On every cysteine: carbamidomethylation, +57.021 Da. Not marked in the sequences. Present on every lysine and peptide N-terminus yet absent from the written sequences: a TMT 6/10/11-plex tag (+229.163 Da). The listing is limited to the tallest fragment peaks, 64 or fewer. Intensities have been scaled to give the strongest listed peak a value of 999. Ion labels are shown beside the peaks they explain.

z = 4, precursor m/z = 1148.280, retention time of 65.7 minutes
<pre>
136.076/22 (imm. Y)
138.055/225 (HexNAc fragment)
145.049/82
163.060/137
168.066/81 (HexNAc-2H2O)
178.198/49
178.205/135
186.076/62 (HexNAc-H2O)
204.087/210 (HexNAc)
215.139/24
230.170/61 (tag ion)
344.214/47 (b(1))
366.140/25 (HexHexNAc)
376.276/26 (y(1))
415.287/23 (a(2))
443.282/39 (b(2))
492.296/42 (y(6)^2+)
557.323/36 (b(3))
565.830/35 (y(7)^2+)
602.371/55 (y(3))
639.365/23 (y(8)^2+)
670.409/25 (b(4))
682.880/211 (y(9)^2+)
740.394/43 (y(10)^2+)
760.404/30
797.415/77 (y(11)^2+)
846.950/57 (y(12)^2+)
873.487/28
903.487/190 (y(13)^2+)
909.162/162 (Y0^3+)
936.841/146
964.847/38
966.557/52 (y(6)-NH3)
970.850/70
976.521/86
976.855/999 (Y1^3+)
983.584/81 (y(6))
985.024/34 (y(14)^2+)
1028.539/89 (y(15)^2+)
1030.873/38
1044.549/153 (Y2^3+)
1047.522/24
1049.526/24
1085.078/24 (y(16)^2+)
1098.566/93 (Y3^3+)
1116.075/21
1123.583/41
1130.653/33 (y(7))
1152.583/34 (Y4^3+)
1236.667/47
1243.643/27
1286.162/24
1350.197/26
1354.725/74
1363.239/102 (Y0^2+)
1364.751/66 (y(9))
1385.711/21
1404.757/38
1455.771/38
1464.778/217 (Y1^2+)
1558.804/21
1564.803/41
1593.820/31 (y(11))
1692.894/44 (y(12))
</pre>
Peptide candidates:
1. NVNISYIVNDSFFPQRPEK with an N-glycan of composition HexNAc2Hex9 (+1864.634 Da); the site is not settled, probability 90%

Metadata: Species: Mus musculus. Sample details: run type: fraction series; material: liver; genotype: Hlcs floxed; time: 24 h fasted; tmt mix: eGFP-injected control and iCre-injected Hlcs liver knockout; fraction: 10. Digestion: trypsin. MS/MS on Orbitrap Fusion Lumos, fragmentation by HCD.